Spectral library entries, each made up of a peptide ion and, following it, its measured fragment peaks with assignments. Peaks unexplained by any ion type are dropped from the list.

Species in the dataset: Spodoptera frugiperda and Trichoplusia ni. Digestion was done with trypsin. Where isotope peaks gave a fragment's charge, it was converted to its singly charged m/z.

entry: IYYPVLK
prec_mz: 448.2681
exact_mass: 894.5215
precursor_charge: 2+
peak_list:
  - [129.102, 30, "y1-H2O+"]
  - [130.086, 3, "y1-NH3+"]
  - [136.076, 91, "Imm-Y"]
  - [147.112, 12, "y1+"]
  - [169.133, 14, "int. PV-CO"]
  - [197.129, 24, "int. PV"]
  - [233.129, 4, "int. YP-CO"]
  - [242.186, 11, "y2-H2O+"]
  - [249.160, 74, "a2+"]
  - [260.197, 35, "y2+"]
  - [261.125, 17, "int. YP"]
  - [277.156, 16, "b2+"]
  - [299.138, 9, "int. YY-CO"]
  - [310.212, 20, "int. PVL"]
  - [327.134, 9, "int. YY"]
  - [359.264, 4, "y3+"]
  - [360.194, 27, "int. YPV"]
  - [456.318, 100, "y4+"]
  - [473.277, 19, "int. YPVL"]
  - [523.259, 3, "int. YYPV"]
  - [619.382, 89, "y5+"]
  - [782.445, 57, "y6+"]
Confidence: 95%

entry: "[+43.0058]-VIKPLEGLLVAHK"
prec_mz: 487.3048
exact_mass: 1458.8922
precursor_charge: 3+
peak_list:
  - [129.103, 39, "y1-H2O+"]
  - [143.082, 18, "b1+"]
  - [147.113, 4, "y1+"]
  - [183.149, 7, "int. PL-CO"]
  - [209.105, 14, "int. AH"]
  - [211.145, 5, "int. PL"]
  - [242.185, 6, "int. IK"]
  - [266.160, 6, "y2-H2O+"]
  - [284.174, 29, "y2+"]
  - [308.172, 4, "int. VAH"]
  - [340.187, 16, "int. PLE"]
  - [355.207, 36, "y3+"]
  - [369.238, 6, "y7++"]
  - [454.278, 75, "y4+"]
  - [567.363, 79, "y5+"]
  - [594.390, 6, "b5+"]
  - [602.874, 22, "y11++"]
  - [737.466, 46, "y7+"]
  - [780.457, 24, "b7+"]
  - [866.514, 22, "y8+"]
  - [1076.645, 100, "y10+"]
Confidence: 90%

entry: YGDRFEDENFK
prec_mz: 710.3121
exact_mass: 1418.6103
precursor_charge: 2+
peak_list:
  - [120.081, 30, "Imm-F"]
  - [129.102, 19, "y1-H2O+"]
  - [130.086, 14, "y1-NH3+"]
  - [136.076, 16, "Imm-Y"]
  - [147.113, 25, "y1+"]
  - [276.172, 3, "y2-H2O+"]
  - [294.181, 28, "y2+"]
  - [391.200, 2, "y3-NH3+"]
  - [408.225, 7, "y3+"]
  - [442.184, 4, "b7++"]
  - [492.224, 5, "b4+"]
  - [506.707, 1, "b8++"]
  - [519.257, 4, "y4-H2O+"]
  - [537.268, 12, "y4+"]
  - [563.727, 6, "b9++"]
  - [652.298, 2, "y5+"]
  - [701.804, 14, "precursor-NH3++"]
  - [740.334, 2, "a6+"]
  - [768.333, 14, "b6+"]
  - [883.358, 68, "b7+"]
  - [928.399, 1, "y7+"]
  - [929.404, 2, "y7+ M+1"]
  - [984.404, 6, "a8+"]
  - [1012.401, 48, "b8+"]
  - [1084.510, 10, "y8+"]
  - [1098.449, 17, "a9+"]
  - [1126.443, 100, "b9+"]
  - [1245.517, 42, "a10+"]
  - [1256.546, 7, "y10+"]
  - [1273.511, 26, "b10+"]
Confidence: 99%

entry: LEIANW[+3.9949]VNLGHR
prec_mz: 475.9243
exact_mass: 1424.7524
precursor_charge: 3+
peak_list:
  - [157.134, 42, "int. IA-CO"]
  - [175.119, 18, "y1+"]
  - [185.129, 50, "int. IA"]
  - [186.087, 5, "int. AN"]
  - [215.139, 57, "a2+"]
  - [233.129, 17, "y4-NH3++"]
  - [243.134, 44, "b2+"]
  - [305.127, 4, "int. NW[+3.9949]"]
  - [312.177, 3, "y2+"]
  - [356.218, 5, "b3+"]
  - [369.199, 27, "y3+"]
  - [482.283, 16, "y4+"]
  - [541.297, 4, "b5+"]
  - [579.302, 9, "y5-NH3+"]
  - [592.315, 3, "y10++"]
  - [596.328, 100, "y5+"]
  - [695.397, 45, "y6+"]
  - [868.439, 4, "y7-NH3+"]
  - [885.470, 22, "y7+"]
  - [999.504, 18, "y8+"]
  - [1070.552, 26, "y9+"]
Confidence: 90%

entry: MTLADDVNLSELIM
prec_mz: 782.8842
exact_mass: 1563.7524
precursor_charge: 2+
peak_list:
  - [150.059, 33, "y1+"]
  - [197.129, 6, "int. TL-H2O"]
  - [199.071, 17, "int. SE-H2O"]
  - [199.180, 19, "int. LI-CO"]
  - [205.101, 20, "a2+"]
  - [215.084, 17, "b2-H2O+"]
  - [215.140, 6, "int. TL"]
  - [217.082, 24, "int. SE"]
  - [227.176, 7, "int. LI"]
  - [228.133, 6, "int. NL"]
  - [233.095, 36, "b2+"]
  - [263.143, 59, "y2+"]
  - [300.156, 6, "int. LAD"]
  - [328.169, 26, "b3-H2O+"]
  - [330.167, 29, "int. LSE"]
  - [346.183, 5, "b3+"]
  - [415.185, 6, "int. LADD"]
  - [417.216, 7, "b4+"]
  - [443.247, 6, "int. LSEL"]
  - [532.249, 8, "b5+"]
  - [647.268, 36, "b6+"]
  - [728.331, 46, "b7-H2O+"]
  - [746.339, 53, "b7+"]
  - [842.382, 19, "b8-H2O+"]
  - [860.383, 100, "b8+"]
  - [955.461, 41, "b9-H2O+"]
  - [973.465, 65, "b9+"]
  - [1042.489, 45, "b10-H2O+"]
  - [1060.503, 8, "b10+"]
  - [1171.531, 70, "b11-H2O+"]
  - [1189.542, 24, "b11+"]
Confidence: 99%

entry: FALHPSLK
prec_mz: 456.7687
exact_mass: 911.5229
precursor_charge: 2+
peak_list:
  - [120.081, 65, "Imm-F"]
  - [129.102, 13, "y1-H2O+"]
  - [130.087, 12, "y1-NH3+"]
  - [147.113, 17, "y1+"]
  - [157.134, 6, "int. AL-CO"]
  - [167.081, 2, "int. PS-H2O"]
  - [185.092, 4, "int. PS"]
  - [185.128, 1, "int. AL"]
  - [191.118, 34, "a2+"]
  - [219.113, 29, "b2+"]
  - [223.156, 5, "int. LH-CO"]
  - [235.119, 11, "int. HP"]
  - [251.151, 14, "int. LH"]
  - [260.197, 8, "y2+"]
  - [280.167, 7, "int. PSL-H2O"]
  - [298.176, 5, "int. PSL"]
  - [322.188, 9, "int. ALH"]
  - [329.217, 2, "y3-H2O+"]
  - [347.228, 15, "y3+"]
  - [347.715, 10, "y6++"]
  - [426.273, 10, "y4-H2O+"]
  - [435.235, 4, "int. LHPS"]
  - [441.262, 15, "a4+"]
  - [444.282, 100, "y4+"]
  - [469.256, 14, "b4+"]
  - [563.331, 20, "y5-H2O+"]
  - [581.342, 42, "y5+"]
  - [635.329, 1, "b6-H2O+"]
  - [676.418, 1, "y6-H2O+"]
  - [694.425, 30, "y6+"]
  - [748.417, 1, "b7-H2O+"]
  - [765.462, 46, "y7+"]
  - [912.531, 21, "precursor+"]
Confidence: 99%